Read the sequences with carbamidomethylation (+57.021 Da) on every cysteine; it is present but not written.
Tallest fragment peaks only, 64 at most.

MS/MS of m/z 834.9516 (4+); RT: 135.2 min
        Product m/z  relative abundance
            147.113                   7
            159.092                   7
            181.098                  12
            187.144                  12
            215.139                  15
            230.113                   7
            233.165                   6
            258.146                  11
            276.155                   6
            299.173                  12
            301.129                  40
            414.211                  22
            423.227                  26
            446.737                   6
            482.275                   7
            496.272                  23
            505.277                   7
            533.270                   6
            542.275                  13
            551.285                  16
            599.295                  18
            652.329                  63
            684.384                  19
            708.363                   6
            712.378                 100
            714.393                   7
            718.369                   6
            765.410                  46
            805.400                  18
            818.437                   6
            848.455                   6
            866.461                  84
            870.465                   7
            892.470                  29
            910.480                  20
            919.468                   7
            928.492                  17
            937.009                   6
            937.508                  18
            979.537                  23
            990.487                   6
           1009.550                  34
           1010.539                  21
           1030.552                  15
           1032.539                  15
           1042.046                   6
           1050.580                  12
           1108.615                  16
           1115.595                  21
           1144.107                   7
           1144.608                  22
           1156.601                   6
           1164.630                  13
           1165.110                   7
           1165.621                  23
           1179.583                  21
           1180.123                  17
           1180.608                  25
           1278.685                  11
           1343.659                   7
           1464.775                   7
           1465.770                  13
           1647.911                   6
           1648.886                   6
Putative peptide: YHIQGLPTVVFINPHGVWIDALTLTQFEK (0.99)
Modified residues: none; Monoisotopic mass: 3335.7707 Da; Explained intensity: 75%; Bonds covered: 20 of 28; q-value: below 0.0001; From protein: Thiol:disulfide interchange protein (B9G79_03125, A0A1Z3ND41); Position in protein: 612-640; Residues whose order the peaks leave open: Y1-H2, P7-T8, F11-V17
Annotation:
* 712.378 = b6
* 866.461 = y7
* 652.329 = y5
* 765.410 = y6
* 301.129 = b2
* 1009.550 = b9
* 892.470 = b8-18
* 423.227 = y3
* 1165.621 = y10
* 979.537 = y8
* 496.272 = b9-18^2+
* 414.211 = b3
* 910.480 = b8
* 684.384 = a6
* 599.295 = b5
* 928.492 = b17-17^2+
* 551.285 = y4
* 1108.615 = b10
* 215.139 = int. LT
* 1032.539 = y18-18^2+
* 1465.770 = b13-17
* 1164.630 = y20^2+
* 542.275 = b4
* 1050.580 = y9
* 187.144 = int. LT-28
* 299.173 = int. IQG
* 258.146 = y2-18
* 1278.685 = y11
* 147.113 = y1
* 505.277 = b9^2+
* 159.092 = imm W
* 870.465 = y15-18^2+
* 1144.107 = b20^2+
* 230.113 = int. TQ
* 1464.775 = y12
* 919.468 = y16-17^2+
* 276.155 = y2
* 533.270 = y4-18
* 937.009 = b17^2+
* 446.737 = b8-18^2+
* 848.455 = y7-18

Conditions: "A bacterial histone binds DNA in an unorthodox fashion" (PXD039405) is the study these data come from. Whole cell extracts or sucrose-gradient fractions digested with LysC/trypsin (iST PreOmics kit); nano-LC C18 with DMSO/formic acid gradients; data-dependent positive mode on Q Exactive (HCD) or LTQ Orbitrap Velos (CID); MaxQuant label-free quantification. Experimental condition: organism: Bdellovibrio bacteriovorus; material: cells; extract: whole cell extract; method: Q Exactive, HCD, 120 min gradient. The proteins were cleaved with trypsin. Precursors were fragmented using HCD.